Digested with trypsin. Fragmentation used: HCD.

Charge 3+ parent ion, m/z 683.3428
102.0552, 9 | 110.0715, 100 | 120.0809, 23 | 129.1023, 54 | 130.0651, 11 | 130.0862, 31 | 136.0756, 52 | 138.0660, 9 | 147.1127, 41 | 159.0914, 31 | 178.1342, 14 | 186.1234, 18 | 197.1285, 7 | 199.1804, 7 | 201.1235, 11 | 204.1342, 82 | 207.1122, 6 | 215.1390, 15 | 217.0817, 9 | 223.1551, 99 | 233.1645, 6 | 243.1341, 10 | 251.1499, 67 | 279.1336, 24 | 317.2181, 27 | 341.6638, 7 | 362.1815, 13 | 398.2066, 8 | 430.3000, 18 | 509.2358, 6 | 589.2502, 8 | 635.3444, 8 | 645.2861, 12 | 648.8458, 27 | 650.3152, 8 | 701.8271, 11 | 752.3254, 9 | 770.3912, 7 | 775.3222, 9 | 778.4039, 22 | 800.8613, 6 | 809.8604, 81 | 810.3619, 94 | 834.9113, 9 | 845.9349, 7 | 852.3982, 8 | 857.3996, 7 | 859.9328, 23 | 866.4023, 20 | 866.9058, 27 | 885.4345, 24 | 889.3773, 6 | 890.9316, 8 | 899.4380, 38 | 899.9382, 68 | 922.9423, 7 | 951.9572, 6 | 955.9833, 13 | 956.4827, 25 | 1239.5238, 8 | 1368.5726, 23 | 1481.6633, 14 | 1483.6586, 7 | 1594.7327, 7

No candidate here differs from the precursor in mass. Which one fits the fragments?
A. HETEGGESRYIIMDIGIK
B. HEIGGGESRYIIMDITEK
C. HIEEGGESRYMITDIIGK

C

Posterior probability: 0.99
Interpreted peaks:
- 102.0552: imm E
- 110.0715: imm H
- 129.1023: y1-H2O
- 130.0862: y1-NH3
- 136.0756: imm Y
- 147.1127: y1
- 186.1234: y2-H2O
- 197.1285: internal IT-H2O
- 204.1342: y2
- 215.1390: internal IT
- 217.0817: internal ES
- 223.1551: a2
- 243.1341: internal IE
- 251.1499: b2
- 317.2181: y3
- 362.1815: b3-H2O
- 430.3000: y4
- 509.2358: b4
- 645.2861: b11++
- 648.8458: y11++
- 701.8271: b12++
- 752.3254: b7
- 770.3912: y14++
- 800.8613: b14-H2O++
- 809.8604: b14++
- 810.3619: b14++ isotope
- 834.9113: y15++
- 857.3996: b15-H2O++
- 866.4023: b15++
- 866.9058: b15++ isotope
- 890.9316: y16-NH3++
- 899.4380: y16++
- 899.9382: y16++ isotope
- 922.9423: b16++
- 955.9833: y17++
- 956.4827: y17++ isotope